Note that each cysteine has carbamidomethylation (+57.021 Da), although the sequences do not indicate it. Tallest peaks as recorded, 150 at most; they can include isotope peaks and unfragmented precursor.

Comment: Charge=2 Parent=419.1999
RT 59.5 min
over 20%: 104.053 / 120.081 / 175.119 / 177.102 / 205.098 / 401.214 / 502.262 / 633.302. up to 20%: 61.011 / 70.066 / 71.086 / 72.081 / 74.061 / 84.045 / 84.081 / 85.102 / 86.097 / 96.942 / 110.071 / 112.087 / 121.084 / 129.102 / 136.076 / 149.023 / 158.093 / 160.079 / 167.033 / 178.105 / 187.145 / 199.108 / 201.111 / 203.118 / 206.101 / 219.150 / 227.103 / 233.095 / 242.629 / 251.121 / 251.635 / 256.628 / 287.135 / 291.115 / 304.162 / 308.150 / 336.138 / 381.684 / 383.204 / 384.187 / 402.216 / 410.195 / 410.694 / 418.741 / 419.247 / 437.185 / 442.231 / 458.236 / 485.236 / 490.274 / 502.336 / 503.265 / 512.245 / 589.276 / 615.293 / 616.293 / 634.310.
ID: GFMTPER
Estimated probability: 0.99
Not ruled out: none
Modified residues: none | Chemical formula: C36H56N10O11S | Calculated monoisotopic mass: 836.3851 Da | Precursor mass error: +0.2 ppm | Explained intensity: 83% | Bond coverage: 5 of 6 | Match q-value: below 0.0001 | Neutral mass: 836.385 Da
Explained peaks: 70.066 is Imm-P, 74.061 is Imm-T, 84.045 is Imm-E-H2O, 104.053 is Imm-M, 112.087 is Imm-R-NH3, 120.081 is Imm-F, 121.084 is Imm-F M+1, 158.093 is y1-NH3, 175.119 is y1, 177.102 is a2, 178.105 is a2 M+1, 199.108 is internal TP, 205.098 is b2, 206.101 is b2 M+1, 227.103 is internal PE, 233.095 is internal MT, 242.629 is y4-H2O 2+, 251.635 is y4 2+, 287.135 is y2-NH3, 304.162 is y2, 308.150 is y5-H2O 2+, 336.138 is b3, 381.684 is y6-H2O 2+, 383.204 is y3-H2O, 384.187 is y3-NH3, 401.214 is y3, 402.216 is y3 M+1, 410.195 is parent-H2O 2+, 410.694 is parent-H2O 2+ M+1, 437.185 is b4, 485.236 is y4-NH3, 502.262 is y4, 503.265 is y4 M+1, 615.293 is y5-H2O, 616.293 is y5-H2O M+1, 633.302 is y5, 634.310 is y5 M+1

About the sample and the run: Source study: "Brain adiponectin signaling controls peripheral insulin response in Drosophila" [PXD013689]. The material is from Drosophila melanogaster. Sample details: material: whole larvae lysate; extract: anti-Myc immunoprecipitation. Proteins were cut into peptides with trypsin. The data come from Q Exactive.